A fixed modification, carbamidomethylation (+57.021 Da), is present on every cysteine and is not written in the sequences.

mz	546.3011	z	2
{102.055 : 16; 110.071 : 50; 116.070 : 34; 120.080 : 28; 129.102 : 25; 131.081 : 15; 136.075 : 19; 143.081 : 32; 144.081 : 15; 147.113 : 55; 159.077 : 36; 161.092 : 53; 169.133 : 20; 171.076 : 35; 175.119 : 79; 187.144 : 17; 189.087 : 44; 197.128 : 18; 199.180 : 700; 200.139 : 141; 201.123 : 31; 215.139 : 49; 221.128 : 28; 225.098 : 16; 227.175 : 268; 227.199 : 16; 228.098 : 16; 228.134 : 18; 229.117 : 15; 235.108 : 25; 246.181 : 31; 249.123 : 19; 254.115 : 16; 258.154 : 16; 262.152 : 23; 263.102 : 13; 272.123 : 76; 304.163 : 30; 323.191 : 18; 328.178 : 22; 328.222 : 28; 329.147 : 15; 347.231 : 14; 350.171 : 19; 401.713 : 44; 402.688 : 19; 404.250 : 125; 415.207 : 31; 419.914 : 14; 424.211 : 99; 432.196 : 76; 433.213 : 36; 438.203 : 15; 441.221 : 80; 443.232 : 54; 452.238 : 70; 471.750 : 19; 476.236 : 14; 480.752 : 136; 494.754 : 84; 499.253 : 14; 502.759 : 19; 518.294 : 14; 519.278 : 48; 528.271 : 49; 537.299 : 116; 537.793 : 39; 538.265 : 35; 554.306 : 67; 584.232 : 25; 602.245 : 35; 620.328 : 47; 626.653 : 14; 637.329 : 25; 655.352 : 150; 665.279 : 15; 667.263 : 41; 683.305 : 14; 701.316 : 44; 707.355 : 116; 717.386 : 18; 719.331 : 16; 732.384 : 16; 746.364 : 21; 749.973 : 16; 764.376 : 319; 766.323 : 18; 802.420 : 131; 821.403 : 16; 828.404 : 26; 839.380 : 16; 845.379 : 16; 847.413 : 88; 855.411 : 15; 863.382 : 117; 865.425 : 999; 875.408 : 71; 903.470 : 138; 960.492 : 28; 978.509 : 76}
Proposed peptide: LLTGSTDGTVK
Match confidence: very strong, 99%
Competing matches: -
Modified residues: none; Chemical formula: C46H82N12O18; Bond coverage: 10 of 10; Neutral mass: 1090.588 Da; Residues whose order the peaks leave open: none
Annotated peaks: {"y1": 147.11, "y2": 246.18, "y3": 347.23, "y4": 404.25, "y5": 519.28, "y6": 620.33, "y7": 707.36, "y8": 764.38, "y9": 865.43, "y9++": 433.21, "y10": 978.51, "b2": 227.18, "b3": 328.22, "y1-H2O": 129.10, "y8-H2O": 746.36, "y9-H2O": 847.41, "y9-H2O++": 424.21, "y10-H2O": 960.49, "y10-H2O++": 480.75, "b9-H2O": 828.40, "a2": 199.18, "p-H2O++": 537.30, "internal-TG-CO": 131.08, "internal-TG": 159.08, "internal-ST-CO": 161.09, "internal-ST-H2O": 171.08, "internal-LT-CO": 187.14, "internal-ST": 189.09, "internal-LT-H2O": 197.13, "internal-TV": 201.12, "internal-LT": 215.14}

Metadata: Fragmentation type: HCD. Material: synthetic peptides.